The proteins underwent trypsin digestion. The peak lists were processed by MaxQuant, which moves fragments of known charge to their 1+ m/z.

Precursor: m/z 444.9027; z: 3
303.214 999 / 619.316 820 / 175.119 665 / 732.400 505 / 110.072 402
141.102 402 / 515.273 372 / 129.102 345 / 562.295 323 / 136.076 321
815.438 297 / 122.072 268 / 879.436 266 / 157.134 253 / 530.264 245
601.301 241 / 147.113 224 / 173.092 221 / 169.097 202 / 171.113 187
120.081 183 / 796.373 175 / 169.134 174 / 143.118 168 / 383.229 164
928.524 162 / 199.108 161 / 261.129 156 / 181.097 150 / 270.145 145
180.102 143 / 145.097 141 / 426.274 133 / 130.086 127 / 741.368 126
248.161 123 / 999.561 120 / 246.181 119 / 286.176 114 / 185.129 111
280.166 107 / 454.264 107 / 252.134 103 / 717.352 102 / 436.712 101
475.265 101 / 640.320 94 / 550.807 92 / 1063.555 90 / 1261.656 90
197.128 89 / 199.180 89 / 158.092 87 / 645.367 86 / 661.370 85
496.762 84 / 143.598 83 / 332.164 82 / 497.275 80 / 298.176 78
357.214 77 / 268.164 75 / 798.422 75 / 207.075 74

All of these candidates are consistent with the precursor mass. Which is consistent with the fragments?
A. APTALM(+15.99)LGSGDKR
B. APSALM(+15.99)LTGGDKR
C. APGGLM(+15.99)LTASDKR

Answer: A
Series b and y, matched ions: 14 for A, 5 for B and 4 for C.

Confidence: 99%
Fragment assignments: {"y1": 175.119, "y2": 303.214, "y4": 475.265, "y5": 562.295, "y6": 619.316, "y7": 732.400, "y8": 879.436, "y9++": 496.762, "y10": 1063.555, "y12": 1261.656, "b2": 169.097, "b3": 270.145, "b5": 454.264, "b6": 601.301, "y1-NH3": 158.092, "y2-NH3++": 143.598, "y8-CH4SO": 815.438, "y9-CH4SO": 928.524, "y10-CH4SO": 999.561, "b3-H2O": 252.134, "a2": 141.102, "a5": 426.274, "internal-LG-CO": 143.118, "internal-TA-CO": 145.097, "internal-AL-CO": 157.134, "internal-LG": 171.113, "internal-TA": 173.092, "internal-PT-H2O": 181.097, "internal-AL": 185.129, "internal-PT": 199.108, "internal-LM(+15.99)": 261.129, "internal-TAL-H2O": 268.164, "internal-TAL": 286.176, "internal-ALM(+15.99)": 332.164, "internal-PTAL": 383.229, "internal-PTALM(+15.99)": 530.264}